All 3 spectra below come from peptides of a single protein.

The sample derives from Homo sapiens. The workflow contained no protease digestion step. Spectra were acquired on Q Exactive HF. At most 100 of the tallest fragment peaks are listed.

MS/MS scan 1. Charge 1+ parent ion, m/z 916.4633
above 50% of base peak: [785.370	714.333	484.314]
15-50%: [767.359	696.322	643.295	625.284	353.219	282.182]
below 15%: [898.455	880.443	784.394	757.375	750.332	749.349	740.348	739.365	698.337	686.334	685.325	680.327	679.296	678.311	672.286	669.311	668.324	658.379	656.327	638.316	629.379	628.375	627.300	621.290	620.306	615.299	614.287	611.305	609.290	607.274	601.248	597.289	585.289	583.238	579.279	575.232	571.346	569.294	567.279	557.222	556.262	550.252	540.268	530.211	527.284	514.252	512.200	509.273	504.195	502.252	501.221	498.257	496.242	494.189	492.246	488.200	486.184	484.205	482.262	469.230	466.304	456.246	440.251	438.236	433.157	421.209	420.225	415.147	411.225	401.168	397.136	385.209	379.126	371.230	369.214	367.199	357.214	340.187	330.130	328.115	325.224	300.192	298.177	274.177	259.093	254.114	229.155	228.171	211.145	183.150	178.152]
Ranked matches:
1) EESSPIAAI, probability 0.99
Matched peaks: 274.177 = y3, 484.314 = y5, 571.346 = y6, 658.379 = y7, 259.093 = b2, 433.157 = b4, 530.211 = b5, 643.295 = b6, 714.333 = b7, 785.370 = b8, 415.147 = b4-18, 512.200 = b5-18, 625.284 = b6-18, 696.322 = b7-18, 767.359 = b8-18, 615.299 = a6, 686.334 = a7, 757.375 = a8, 898.455 = precursor-18, 183.150 = PI-28 internal, 211.145 = PI internal, 282.182 = PIA internal, 298.177 = SPI internal, 353.219 = PIAA internal, 369.214 = SPIA internal, 385.209 = SSPI internal, 401.168 = ESSP internal

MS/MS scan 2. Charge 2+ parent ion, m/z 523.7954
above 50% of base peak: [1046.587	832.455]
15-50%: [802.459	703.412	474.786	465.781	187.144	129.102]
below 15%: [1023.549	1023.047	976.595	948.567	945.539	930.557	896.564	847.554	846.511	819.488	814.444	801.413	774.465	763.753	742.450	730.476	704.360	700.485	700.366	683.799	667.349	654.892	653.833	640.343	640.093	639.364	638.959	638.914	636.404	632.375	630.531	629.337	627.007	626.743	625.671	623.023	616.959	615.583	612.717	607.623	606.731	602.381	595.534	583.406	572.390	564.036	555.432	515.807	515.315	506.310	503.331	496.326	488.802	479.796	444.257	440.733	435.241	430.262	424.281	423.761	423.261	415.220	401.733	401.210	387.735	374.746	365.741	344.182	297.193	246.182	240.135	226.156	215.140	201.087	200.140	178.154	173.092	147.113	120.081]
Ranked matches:
1) TLEAETRVK, probability 0.99
Matched peaks: 147.113 = y1, 246.182 = y2, 503.331 = y4, 632.375 = y5, 703.412 = y6, 832.455 = y7, 945.539 = y8, 215.140 = b2, 344.182 = b3, 415.220 = b4, 801.413 = b7, 401.210 = b7^2, 129.102 = y1-18, 814.444 = y7-18, 187.144 = a2, 1046.587 = precursor
Apparently also in the isolation window: AEFKRAVKV (2+, m/z 524.32): 201.087 = b2, 572.390 = y5, 700.485 = y6, 802.459 = b7, 847.554 = y7, 930.557 = b8, 976.595 = y8

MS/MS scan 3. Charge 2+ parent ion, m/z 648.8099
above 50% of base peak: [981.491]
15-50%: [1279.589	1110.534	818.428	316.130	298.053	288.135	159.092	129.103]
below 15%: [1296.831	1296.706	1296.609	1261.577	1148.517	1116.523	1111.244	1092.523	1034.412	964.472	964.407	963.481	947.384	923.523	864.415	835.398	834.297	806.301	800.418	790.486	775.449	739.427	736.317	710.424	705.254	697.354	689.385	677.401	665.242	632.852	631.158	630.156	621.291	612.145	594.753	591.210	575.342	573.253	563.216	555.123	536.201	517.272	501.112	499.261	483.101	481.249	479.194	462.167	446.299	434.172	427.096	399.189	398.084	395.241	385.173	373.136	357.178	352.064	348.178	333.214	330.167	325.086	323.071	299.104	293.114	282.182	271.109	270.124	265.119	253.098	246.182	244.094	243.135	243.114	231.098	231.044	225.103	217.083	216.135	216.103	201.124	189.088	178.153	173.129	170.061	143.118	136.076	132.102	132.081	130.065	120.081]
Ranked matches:
1) WEYENELSKV, probability 0.99
Matched peaks: 246.182 = y2, 333.214 = y3, 446.299 = y4, 575.342 = y5, 689.385 = y6, 818.428 = y7, 981.491 = y8, 1110.534 = y9, 316.130 = b2, 479.194 = b3, 964.407 = b7, 800.418 = y7-18, 963.481 = y8-18, 964.472 = y8-17, 1092.523 = y9-18, 705.254 = b5-17, 834.297 = b6-17, 947.384 = b7-17, 1034.412 = b8-17, 288.135 = a2, 1296.609 = precursor, 173.129 = LS-28 internal, 201.124 = LS internal, 216.135 = SK internal, 243.135 = EL internal, 244.094 = EN internal, 265.119 = EY-28 internal, 293.114 = EY internal, 330.167 = ELS internal, 357.178 = NEL internal, 373.136 = ENE internal, 536.201 = EYEN internal, 136.076 = Imm-Y, 159.092 = Imm-W

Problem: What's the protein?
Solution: Desmoplakin (DSP, P15924).